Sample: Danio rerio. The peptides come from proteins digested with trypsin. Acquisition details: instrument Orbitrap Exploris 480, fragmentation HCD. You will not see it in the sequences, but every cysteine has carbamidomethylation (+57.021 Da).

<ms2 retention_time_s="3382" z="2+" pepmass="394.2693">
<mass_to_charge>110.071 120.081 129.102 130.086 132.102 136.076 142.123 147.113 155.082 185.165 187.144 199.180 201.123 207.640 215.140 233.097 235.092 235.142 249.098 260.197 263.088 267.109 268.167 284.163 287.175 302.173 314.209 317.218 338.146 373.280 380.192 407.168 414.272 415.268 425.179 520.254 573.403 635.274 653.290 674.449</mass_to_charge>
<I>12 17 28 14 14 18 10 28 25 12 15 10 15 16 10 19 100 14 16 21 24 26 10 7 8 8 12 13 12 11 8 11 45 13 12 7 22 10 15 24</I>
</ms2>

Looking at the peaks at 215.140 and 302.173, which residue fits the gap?
The step is 87.033; serine (S) has residue mass 87.032 and matches it.

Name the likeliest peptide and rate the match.
LTSIILK
Estimated confidence: 98%
Not ruled out: none

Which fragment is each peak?
147.11: y1
260.20: y2
373.28: y3
573.40: y5
674.45: y6
215.14: b2
302.17: b3
129.10: y1-H2O
130.09: y1-NH3
284.16: b3-H2O
187.14: a2
314.21: internal SII

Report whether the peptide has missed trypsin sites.
No site was missed.

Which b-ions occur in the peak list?
b2 and b3.

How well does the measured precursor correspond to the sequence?
Error +3.2 ppm vs. calculated m/z 394.2680.